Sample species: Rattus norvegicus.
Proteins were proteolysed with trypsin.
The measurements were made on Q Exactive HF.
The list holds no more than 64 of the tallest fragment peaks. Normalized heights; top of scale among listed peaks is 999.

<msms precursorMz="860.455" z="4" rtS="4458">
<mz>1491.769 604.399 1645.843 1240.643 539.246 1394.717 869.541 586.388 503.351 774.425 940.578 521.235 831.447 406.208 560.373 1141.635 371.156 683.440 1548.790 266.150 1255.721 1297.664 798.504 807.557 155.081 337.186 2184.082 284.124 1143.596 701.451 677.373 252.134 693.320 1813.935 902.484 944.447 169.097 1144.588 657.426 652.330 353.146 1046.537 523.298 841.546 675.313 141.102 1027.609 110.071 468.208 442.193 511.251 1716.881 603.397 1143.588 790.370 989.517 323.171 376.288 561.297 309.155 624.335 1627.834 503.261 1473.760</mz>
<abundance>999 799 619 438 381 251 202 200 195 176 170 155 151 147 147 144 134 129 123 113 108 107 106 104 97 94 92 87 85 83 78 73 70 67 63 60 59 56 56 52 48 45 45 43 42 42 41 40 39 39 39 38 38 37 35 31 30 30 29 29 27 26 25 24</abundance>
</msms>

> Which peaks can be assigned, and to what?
{"y5": 523.30, "y7": 677.37, "y8": 774.43, "y9": 831.45, "y10": 902.48, "y11": 989.52, "y12": 1046.54, "y13": 1143.59, "y14": 1240.64, "y15": 1297.66, "y16": 1394.72, "y17": 1491.77, "y18": 1548.79, "y19": 1645.84, "y20": 1716.88, "y21": 1813.94, "y25": 2184.08, "b2": 503.35, "b3": 604.40, "b4": 701.45, "b5": 798.50, "b6": 869.54, "b7": 940.58, "b8": 1027.61, "b10": 1255.72, "y17-18": 1473.76, "y19-18": 1627.83, "b3-18": 586.39, "b4-18": 683.44, "a1": 376.29, "a6": 841.55, "internal-PA-28": 141.10, "internal-PG": 155.08, "internal-PA": 169.10, "internal-PGP": 252.13, "internal-PPA": 266.15, "internal-PAD": 284.12, "internal-GPPG": 309.16, "internal-PAPG": 323.17, "internal-PPAA": 337.19, "internal-PADS": 371.16, "internal-PGPPG": 406.21, "internal-PAASD": 442.19, "internal-PADSP": 468.21, "internal-PGPPGP": 503.26, "internal-PPAASD": 539.25}

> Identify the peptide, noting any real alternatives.
(tmtpro)-VVTPPAASDIPADSPAPGPPGPPGSAGPPGPPGPR
Certainty: almost certain

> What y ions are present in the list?
y5, y7, y8, y9, y10, y11, y12, y13, y14, y15, y16, y17, y18, y19, y20, y21 and y25.

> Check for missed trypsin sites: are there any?
Count: 0.